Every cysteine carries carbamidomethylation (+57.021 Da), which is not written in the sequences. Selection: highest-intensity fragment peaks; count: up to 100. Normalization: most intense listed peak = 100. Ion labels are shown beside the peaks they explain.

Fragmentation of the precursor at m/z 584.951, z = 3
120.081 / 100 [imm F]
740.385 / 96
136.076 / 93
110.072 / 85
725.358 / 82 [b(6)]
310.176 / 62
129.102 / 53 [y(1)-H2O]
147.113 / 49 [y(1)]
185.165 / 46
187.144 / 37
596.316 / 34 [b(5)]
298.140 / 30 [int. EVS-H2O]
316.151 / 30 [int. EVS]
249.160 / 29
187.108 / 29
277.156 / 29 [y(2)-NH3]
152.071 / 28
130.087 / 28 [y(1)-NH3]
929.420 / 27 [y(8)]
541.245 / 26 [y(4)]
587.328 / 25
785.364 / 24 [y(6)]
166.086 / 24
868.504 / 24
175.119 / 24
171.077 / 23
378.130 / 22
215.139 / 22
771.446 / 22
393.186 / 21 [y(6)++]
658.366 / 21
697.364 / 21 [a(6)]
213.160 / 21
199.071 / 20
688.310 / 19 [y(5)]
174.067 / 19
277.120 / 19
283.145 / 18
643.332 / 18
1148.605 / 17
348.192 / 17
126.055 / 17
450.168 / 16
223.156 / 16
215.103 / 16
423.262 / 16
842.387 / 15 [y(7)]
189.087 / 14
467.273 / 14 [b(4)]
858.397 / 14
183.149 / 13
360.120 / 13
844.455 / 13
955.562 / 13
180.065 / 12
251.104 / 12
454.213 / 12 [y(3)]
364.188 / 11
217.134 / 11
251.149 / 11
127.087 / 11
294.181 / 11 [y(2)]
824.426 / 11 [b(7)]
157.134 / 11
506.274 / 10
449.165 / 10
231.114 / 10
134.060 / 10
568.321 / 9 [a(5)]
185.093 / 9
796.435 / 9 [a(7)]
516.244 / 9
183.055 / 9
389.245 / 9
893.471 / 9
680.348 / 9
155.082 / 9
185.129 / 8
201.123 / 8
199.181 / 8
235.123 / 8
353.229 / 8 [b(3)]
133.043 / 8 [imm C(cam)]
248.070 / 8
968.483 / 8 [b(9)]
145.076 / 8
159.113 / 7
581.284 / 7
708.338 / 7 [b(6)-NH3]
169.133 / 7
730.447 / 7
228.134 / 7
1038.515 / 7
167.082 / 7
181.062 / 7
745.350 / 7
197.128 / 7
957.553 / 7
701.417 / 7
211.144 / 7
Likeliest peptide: RPVNEEVSGPFSCFK
Confidence: 99%
Elemental formula: C77H117N21O24S | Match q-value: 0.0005

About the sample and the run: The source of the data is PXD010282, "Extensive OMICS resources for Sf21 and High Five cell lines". Organisms in this study: Spodoptera frugiperda and Trichoplusia ni. Digested with trypsin. These are deconvoluted peaks, so an ion of higher charge, the precursor included, can appear at its 1+ m/z.